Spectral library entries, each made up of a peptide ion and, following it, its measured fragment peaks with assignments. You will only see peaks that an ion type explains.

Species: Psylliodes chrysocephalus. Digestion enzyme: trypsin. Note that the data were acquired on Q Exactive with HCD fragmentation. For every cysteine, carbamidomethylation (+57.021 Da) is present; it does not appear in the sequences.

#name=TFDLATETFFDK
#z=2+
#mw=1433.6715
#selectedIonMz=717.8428
│ mz │ rel_int │ Annotation │
│ 120.081 │ 54.1 │ imm F │
│ 129.102 │ 18.3 │ y1-H2O │
│ 147.113 │ 13.1 │ y1 │
│ 221.129 │ 100.0 │ a2 │
│ 249.123 │ 28.1 │ b2 │
│ 364.150 │ 54.1 │ b3 │
│ 409.208 │ 13.2 │ y3 │
│ 657.327 │ 11.2 │ y5 │
│ 887.420 │ 23.6 │ y7 │
│ 958.453 │ 30.3 │ y8 │
│ 1071.548 │ 11.2 │ y9 │
│ 1186.561 │ 27.2 │ y10 │
Certainty: 0.99